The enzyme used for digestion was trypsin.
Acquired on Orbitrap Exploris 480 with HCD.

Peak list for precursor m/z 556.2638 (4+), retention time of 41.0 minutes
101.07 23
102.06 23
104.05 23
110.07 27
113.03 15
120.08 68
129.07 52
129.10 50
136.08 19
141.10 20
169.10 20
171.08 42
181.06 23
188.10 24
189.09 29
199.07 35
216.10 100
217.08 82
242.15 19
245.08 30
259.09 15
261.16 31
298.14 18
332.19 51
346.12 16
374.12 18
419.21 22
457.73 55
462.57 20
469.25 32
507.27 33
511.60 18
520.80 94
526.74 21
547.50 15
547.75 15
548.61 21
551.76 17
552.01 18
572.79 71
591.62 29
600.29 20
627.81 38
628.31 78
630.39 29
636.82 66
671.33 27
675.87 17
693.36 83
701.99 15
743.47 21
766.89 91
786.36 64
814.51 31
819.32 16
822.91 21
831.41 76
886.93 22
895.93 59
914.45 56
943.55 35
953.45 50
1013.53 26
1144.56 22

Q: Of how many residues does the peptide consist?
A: It contains 20 residues.

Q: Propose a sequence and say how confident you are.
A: TNTDEEFLQMVKDAMHAGGK [confident]

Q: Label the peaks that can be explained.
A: imm Q (101.07), imm E (102.06), imm M (104.05), imm H (110.07), imm F (120.08), internal-AG (129.07), y1-H2O+ (129.10), a2+ (188.10), internal-TD-CO (189.09), b2-NH3+ (199.07), b2+ (216.10), internal-TD (217.08), internal-LQ (242.15), internal-DE (245.08), internal-EE (259.09), y3+ (261.16), y4+ (332.19), internal-TDE (346.12), internal-DEE (374.12), y9++ (457.73), y13+++ (462.57), y5+ (469.25), y10++ (507.27), y14+++ (511.60), precursor-H2O++++ (551.76), precursor-NH3++++ (552.01), y11++ (572.79), y6+ (600.29), y12-H2O++ (627.81), y12-NH3++ (628.31), y12++ (636.82), y7+ (671.33), y13++ (693.36), y14++ (766.89), y8+ (786.36), b7-H2O+ (819.32), y15++ (831.41), y16-H2O++ (886.93), y16++ (895.93), y9+ (914.45), y17++ (953.45), y10+ (1013.53), y11+ (1144.56)

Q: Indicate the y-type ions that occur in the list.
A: y3, y4, y5, y6, y7, y8, y9, y10, y11, y12, y13, y14, y15, y16 and y17.